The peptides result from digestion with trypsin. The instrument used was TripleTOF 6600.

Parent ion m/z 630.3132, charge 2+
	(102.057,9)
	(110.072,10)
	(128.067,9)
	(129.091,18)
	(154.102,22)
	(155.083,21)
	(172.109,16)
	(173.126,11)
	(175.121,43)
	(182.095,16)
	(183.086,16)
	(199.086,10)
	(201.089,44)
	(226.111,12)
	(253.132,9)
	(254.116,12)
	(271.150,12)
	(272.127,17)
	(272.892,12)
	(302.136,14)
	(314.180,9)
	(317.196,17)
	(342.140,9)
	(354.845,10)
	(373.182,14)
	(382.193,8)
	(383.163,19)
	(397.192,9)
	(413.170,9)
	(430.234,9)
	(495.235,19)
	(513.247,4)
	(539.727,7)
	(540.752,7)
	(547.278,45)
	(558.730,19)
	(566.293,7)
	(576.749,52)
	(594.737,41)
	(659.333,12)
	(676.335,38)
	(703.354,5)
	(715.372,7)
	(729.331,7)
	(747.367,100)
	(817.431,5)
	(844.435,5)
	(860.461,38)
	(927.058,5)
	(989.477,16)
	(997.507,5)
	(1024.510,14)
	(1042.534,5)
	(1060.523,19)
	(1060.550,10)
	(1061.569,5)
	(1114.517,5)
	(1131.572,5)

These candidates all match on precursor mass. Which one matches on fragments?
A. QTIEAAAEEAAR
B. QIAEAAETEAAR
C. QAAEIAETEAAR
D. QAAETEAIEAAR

Option: C; peptide: QAAEIAETEAAR. Matched b and y ions: 4 for A, 7 for B, 10 for C and 7 for D.

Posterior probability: 99%
Fragment ions: {"175.121": "y(1)+", "317.196": "y(3)+", "547.278": "y(5)+", "676.335": "y(6)+", "747.367": "y(7)+", "860.461": "y(8)+", "989.477": "y(9)+", "1060.523": "y(10)+", "1131.572": "y(11)+", "566.293": "y(11)++", "1042.534": "y(10)-H2O+", "1114.517": "y(11)-NH3+", "182.095": "b(2)-H2O+", "253.132": "b(3)-H2O+", "254.116": "b(3)-NH3+", "383.163": "b(4)-NH3+", "172.109": "a(2)+", "201.089": "AE internal", "272.127": "AAE internal", "302.136": "AET internal", "102.057": "imm E"}